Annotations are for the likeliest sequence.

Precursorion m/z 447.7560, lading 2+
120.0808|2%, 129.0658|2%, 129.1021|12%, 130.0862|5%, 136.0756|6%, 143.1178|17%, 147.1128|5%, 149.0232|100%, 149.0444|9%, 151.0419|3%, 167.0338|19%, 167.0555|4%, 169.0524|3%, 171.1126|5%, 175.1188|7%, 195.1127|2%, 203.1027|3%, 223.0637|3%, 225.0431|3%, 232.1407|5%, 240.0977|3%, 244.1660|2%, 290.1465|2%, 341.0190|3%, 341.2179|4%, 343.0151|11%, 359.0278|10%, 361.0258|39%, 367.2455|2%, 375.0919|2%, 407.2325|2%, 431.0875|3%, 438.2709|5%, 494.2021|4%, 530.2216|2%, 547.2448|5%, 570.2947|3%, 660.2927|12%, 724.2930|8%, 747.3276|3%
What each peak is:
147.1128 y1 +K
244.1660 y2 +P
341.2179 y3 +P
438.2709 y4 +P
129.1021 y1-H2O
130.0862 y1-NH3
240.0977 b2-NH3
Rank 1: QQSLPPPK
Probability: 90%
Modified residues: none; Molecular formula: C40H67N11O12; Bonds covered: 4 of 7

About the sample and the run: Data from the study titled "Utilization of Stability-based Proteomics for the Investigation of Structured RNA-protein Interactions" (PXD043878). Organism: Homo sapiens. Protein cleavage by trypsin. Data were collected with HCD fragmentation on Orbitrap Exploris 480.